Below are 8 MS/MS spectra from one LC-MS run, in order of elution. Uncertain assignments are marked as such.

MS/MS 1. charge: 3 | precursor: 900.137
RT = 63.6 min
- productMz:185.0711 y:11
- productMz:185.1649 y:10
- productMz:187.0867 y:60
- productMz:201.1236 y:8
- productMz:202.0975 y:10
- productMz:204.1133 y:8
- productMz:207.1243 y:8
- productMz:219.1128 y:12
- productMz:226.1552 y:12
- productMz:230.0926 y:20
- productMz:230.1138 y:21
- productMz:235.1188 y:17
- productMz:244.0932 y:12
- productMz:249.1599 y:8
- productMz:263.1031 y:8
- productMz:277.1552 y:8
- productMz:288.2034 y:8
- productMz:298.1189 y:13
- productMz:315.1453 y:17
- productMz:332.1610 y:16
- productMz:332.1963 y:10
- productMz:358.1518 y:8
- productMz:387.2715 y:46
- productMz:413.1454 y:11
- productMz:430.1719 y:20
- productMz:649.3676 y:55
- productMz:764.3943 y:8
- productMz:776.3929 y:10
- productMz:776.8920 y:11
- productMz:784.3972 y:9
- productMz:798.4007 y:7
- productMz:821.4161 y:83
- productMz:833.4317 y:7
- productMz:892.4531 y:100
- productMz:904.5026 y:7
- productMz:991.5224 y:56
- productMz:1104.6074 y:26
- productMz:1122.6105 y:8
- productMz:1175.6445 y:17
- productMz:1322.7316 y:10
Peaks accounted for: -
Sequences that fit: no confident match

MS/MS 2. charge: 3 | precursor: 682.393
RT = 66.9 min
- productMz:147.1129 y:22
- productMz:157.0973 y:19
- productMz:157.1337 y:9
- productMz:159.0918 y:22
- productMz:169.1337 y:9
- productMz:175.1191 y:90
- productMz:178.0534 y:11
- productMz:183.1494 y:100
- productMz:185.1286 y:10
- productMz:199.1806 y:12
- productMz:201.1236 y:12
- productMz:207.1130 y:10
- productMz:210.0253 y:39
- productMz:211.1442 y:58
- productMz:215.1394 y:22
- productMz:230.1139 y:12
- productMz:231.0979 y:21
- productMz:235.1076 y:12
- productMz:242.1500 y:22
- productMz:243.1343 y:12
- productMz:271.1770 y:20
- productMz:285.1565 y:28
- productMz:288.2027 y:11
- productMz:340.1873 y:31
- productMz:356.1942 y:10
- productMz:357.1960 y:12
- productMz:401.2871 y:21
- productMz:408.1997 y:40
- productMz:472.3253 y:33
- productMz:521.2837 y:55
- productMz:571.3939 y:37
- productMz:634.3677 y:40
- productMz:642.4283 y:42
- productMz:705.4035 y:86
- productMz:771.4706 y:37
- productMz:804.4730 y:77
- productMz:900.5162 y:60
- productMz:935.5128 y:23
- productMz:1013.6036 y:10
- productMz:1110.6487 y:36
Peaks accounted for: 175.1191 y1 +R | 288.2027 y2 +L | 401.2871 y3 +I | 472.3253 y4 +A | 571.3939 y5 +V | 642.4283 y6 +A | 771.4706 y7 +E | 900.5162 y8 +E | 1013.6036 y9 +I | 1110.6487 y10 +P | 408.1997 b3 +(carb)-QVH | 521.2837 b4 +L | 634.3677 b5 +L | 705.4035 b6 +A | 804.4730 b7 +V | 935.5128 b8 +M | 271.1770 y2-NH3 | 157.1337 int. LA-CO | 183.1494 int. PI-CO | 185.1286 int. LA | 211.1442 int. PI | 215.1394 int. IE-CO | 242.1500 int. AVA | 243.1343 int. IE | 340.1873 int. PIE
Sequences that fit:
1. (carb)-QVHLLAVMPIEEAVAILR - good, 90%
Modifications: carbamylation on the N-terminus
Formula: C92H157N25O25S
Monoisotopic mass: 2044.1503 Da
Residues the ladder does not order: Q1-H3

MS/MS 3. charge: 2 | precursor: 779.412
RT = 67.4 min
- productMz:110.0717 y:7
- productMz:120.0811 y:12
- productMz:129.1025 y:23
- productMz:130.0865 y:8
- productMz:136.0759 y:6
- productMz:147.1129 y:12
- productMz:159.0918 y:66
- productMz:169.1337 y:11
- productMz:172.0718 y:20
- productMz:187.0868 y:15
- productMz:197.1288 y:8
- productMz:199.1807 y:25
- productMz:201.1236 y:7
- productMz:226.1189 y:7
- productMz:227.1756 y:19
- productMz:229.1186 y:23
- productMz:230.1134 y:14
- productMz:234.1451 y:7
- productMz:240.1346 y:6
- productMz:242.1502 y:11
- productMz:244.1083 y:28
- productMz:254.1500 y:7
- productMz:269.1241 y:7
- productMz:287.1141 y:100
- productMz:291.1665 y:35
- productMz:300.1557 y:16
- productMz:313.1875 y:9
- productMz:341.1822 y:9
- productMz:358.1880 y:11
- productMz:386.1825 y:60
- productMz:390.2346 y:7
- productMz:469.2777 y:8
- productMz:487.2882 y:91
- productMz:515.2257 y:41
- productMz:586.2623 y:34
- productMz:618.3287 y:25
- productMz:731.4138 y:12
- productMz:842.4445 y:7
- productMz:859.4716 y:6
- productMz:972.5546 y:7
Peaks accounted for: 147.1129 y1 +K | 234.1451 y2 +S | 291.1665 y3 +G | 390.2346 y4 +V | 487.2882 y5 +P | 618.3287 y6 +M | 731.4138 y7 +L | 859.4716 y8 +Q | 972.5546 y9 +L | 287.1141 b2 +(carb)-GW | 386.1825 b3 +V | 515.2257 b4 +E | 586.2623 b5 +A | 129.1025 y1-H2O | 130.0865 y1-NH3 | 469.2777 y5-H2O | 842.4445 y8-NH3 | 358.1880 a3 | 169.1337 int. PV-CO | 197.1288 int. PV | 201.1236 int. VE-CO | 229.1186 int. VE | 242.1502 int. LQ | 254.1500 int. PVG | 300.1557 int. VEA | 313.1875 int. ALQ | 341.1822 int. PVGS | 159.0918 W immonium
Sequences that fit:
1. (carb)-GWVEALQLMPVGSK - good, 90%
Modifications: carbamylation on the N-terminus
Formula: C70H112N18O20S
Monoisotopic mass: 1556.8021 Da
Residues the ladder does not order: G1-W2

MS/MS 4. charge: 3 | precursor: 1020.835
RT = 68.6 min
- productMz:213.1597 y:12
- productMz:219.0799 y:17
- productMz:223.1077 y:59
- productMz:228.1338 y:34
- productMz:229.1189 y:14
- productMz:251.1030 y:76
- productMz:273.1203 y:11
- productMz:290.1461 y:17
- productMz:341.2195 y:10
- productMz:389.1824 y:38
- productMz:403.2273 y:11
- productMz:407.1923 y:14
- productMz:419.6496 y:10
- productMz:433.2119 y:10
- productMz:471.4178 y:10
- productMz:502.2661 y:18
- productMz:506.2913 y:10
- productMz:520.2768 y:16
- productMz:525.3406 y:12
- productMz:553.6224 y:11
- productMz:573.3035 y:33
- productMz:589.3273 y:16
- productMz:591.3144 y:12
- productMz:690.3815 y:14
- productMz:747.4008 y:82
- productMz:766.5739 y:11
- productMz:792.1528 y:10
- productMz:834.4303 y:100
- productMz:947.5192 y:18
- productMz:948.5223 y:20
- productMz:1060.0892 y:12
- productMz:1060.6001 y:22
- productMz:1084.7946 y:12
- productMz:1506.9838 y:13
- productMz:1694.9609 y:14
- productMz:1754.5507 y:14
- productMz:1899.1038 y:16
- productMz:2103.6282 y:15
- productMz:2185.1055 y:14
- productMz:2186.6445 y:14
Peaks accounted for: 290.1461 y2 +DR | 403.2273 y3 +L | 589.3273 y5 +SV | 690.3815 y6 +T | 747.4008 y7 +G | 834.4303 y8 +S | 947.5192 y9 +L | 1060.6001 y10 +L | 251.1030 b2 +SY | 407.1923 b4 +VG | 520.2768 b5 +L | 591.3144 b6 +A | 273.1203 y2-NH3 | 389.1824 b4-H2O | 502.2661 b5-H2O | 573.3035 b6-H2O | 223.1077 a2 | 213.1597 int. VL | 219.0799 int. SM | 228.1338 int. NL | 229.1189 int. LD | 341.2195 int. NLL | 948.5223 y9 isotope
Sequences that fit:
1. SYVGLAGC(cam)EEFNQSMVNLLLSGTSVLDR isolated at M+1 - good, 85%
Modifications: carbamidomethylation on C8
Formula: C131H211N35O45S2
Monoisotopic mass: 3058.4740 Da
Residues the ladder does not order: S1-Y2, V3-G4, G7-L18, S24-V25, D27-R28

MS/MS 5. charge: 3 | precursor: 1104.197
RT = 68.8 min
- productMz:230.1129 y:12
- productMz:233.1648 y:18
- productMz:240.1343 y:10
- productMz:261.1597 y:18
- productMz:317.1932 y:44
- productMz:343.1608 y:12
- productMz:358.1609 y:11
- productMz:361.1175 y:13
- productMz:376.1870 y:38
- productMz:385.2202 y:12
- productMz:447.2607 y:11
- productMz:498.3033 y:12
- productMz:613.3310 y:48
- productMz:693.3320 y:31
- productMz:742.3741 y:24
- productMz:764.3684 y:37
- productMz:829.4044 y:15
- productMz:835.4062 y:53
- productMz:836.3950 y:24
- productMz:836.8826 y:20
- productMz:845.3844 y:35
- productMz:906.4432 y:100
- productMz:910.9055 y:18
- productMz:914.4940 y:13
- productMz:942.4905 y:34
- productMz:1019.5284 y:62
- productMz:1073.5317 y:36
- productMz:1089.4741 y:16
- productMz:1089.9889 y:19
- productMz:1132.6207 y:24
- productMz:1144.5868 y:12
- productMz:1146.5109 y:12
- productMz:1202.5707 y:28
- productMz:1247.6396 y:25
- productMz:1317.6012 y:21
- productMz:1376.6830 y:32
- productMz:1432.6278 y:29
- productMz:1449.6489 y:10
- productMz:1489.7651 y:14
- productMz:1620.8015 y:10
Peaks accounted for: 317.1932 y3 +AAR | 693.3320 y6 +FND | 764.3684 y7 +A | 835.4062 y8 +A | 906.4432 y9 +A | 1019.5284 y10 +I | 1132.6207 y11 +L | 1247.6396 y12 +D | 1376.6830 y13 +E | 1489.7651 y14 +L | 1620.8015 y15 +M | 385.2202 b3 +RVE | 498.3033 b4 +I | 613.3310 b5 +D | 742.3741 b6 +E | 829.4044 b7 +S | 942.4905 b8 +L | 1073.5317 b9 +M | 1202.5707 b10 +E | 1317.6012 b11 +D | 1432.6278 b12 +D | 845.3844 b14++ +KE | 910.9055 b15++ +M | 1089.4741 b18++ +LED | 914.4940 a8 | 358.1609 int. EID
Sequences that fit:
1. RVEIDESLMEDDKEMLEDLIAAAFNDAAR isolated at M+1 - firm, 99%
Modifications: none
Formula: C139H225N37O52S2
Monoisotopic mass: 3308.5541 Da
Residues the ladder does not order: R1-E3, K13-E14, F24-D26, A27-R29

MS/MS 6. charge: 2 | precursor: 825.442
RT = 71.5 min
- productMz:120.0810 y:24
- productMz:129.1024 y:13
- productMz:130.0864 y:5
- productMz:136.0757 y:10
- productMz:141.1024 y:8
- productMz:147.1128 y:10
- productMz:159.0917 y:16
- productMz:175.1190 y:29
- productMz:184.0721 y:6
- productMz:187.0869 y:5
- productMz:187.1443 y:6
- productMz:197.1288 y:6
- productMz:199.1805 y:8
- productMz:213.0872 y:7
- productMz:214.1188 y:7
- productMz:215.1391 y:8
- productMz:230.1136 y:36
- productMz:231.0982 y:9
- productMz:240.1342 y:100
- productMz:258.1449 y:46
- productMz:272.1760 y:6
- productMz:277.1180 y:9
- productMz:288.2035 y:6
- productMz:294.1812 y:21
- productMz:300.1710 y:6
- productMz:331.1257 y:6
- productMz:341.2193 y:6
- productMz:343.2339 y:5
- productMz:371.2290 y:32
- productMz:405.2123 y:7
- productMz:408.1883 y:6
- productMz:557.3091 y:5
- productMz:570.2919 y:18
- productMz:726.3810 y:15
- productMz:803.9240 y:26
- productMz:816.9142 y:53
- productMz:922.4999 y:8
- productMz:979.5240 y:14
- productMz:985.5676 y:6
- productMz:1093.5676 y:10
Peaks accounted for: 147.1128 y1 +K | 294.1812 y2 +F | 570.2919 y4 +FE | 726.3810 y6 +GV | 922.4999 y8 +PV | 979.5240 y9 +G | 1093.5676 y10 +N | 258.1449 b2 +(carb)-TI | 371.2290 b3 +L | 557.3091 b4 +W | 129.1024 y1-H2O | 130.0864 y1-NH3 | 405.2123 y3-H2O | 240.1342 b2-H2O | 343.2339 a3 | 197.1288 int. PV | 272.1760 int. LW-CO | 277.1180 int. FE | 300.1710 int. LW | 120.0810 F immonium | 159.0917 W immonium
Sequences that fit:
1. (carb)-TILWNGPVGVFEFK - good, 90%
Modifications: carbamylation on the N-terminus
Formula: C80H116N18O20
Monoisotopic mass: 1648.8613 Da
Residues the ladder does not order: T1-I2, P7-V8, G9-V10, F11-E12

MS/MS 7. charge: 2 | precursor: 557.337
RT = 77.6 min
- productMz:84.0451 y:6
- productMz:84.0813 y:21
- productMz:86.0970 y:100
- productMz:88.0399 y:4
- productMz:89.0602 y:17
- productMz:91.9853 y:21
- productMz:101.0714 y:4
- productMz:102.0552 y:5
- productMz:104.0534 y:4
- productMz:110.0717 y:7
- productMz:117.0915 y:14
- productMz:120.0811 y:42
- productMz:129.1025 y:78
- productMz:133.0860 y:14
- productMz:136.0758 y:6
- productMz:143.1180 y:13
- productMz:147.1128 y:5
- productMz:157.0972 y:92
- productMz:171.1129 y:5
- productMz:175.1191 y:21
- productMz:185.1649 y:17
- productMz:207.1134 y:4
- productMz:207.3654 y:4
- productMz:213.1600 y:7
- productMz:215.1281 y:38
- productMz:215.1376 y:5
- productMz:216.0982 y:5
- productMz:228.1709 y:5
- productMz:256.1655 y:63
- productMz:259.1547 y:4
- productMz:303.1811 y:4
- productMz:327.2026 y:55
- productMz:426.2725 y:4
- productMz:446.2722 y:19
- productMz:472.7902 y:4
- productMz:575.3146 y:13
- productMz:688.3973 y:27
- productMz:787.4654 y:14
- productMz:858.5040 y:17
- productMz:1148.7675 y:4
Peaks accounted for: 175.1191 y1 +R | 446.2722 y4 +SAL | 575.3146 y5 +E | 688.3973 y6 +I | 787.4654 y7 +V | 858.5040 y8 +A | 157.0972 b1 +(carb)-L | 256.1655 b2 +V | 327.2026 b3 +A | 426.2725 b4 +V | 129.1025 a1 | 228.1709 a2 | 143.1180 int. VA-CO | 171.1129 int. VA | 185.1649 int. VI-CO | 213.1600 int. VI | 84.0451 E-H2O immonium | 86.0970 L/I immonium | 102.0552 E immonium
Sequences that fit:
1. (carb)-LVAVIESALR - good, 90%
Modifications: carbamylation on the N-terminus
Formula: C49H88N14O15
Monoisotopic mass: 1112.6554 Da
Residues the ladder does not order: S7-L9

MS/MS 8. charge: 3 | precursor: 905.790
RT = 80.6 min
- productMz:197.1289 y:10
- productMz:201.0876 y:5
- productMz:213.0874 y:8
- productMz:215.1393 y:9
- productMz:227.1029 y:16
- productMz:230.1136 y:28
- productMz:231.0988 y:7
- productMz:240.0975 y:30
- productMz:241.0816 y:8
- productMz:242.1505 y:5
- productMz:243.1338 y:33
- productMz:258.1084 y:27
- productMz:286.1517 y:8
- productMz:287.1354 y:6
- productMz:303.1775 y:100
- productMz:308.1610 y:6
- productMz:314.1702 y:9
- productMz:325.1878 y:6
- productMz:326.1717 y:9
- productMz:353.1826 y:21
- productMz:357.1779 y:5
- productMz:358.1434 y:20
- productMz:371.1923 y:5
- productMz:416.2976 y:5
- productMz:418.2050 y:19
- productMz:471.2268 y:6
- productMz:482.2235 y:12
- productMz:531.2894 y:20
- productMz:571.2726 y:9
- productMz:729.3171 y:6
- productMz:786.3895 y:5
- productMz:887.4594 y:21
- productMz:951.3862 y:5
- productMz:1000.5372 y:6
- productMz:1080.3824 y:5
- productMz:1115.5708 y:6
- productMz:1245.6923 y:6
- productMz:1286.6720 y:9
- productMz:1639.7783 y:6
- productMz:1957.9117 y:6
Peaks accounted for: 303.1775 y2 +QR | 418.2050 y3 +D | 531.2894 y4 +I | 887.4594 y7 +ENI | 1000.5372 y8 +I | 1286.6720 y11 +TAN | 258.1084 b2 +EQ | 371.1923 b3 +L | 571.2726 b5 +EA | 286.1517 y2-NH3 | 240.0975 b2-H2O | 241.0816 b2-NH3 | 353.1826 b3-H2O | 482.2235 b4-H2O | 230.1136 a2 | 197.1289 int. IT-H2O | 201.0876 int. EA | 215.1393 int. IT | 227.1029 int. PE | 242.1505 int. QL | 243.1338 int. LE | 287.1354 int. TAN | 314.1702 int. LEA | 357.1779 int. NIE
Sequences that fit:
1. EQLEAPEM(ox)IEEITANIENIIDQR isolated at M+1 - good, 85%
2. EQLEAPEM(ox)IEEITAN(deam)IENIIDQR - speculative, 5%
Either deamidation, or the instrument picked a heavier isotope.
Modifications: oxidation on M8
Formula: C114H188N30O44S
Monoisotopic mass: 2713.3116 Da
Residues the ladder does not order: E1-Q2, E4-A5, P6-I12, T13-N15, E17-I19, Q22-R23

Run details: The material is from Vibrio anguillarum. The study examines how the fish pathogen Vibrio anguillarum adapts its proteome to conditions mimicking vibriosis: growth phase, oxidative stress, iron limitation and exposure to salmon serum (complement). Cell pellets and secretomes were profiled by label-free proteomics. Proteins were proteolysed with trypsin. The spectra come from Q Exactive, and fragmentation was by HCD.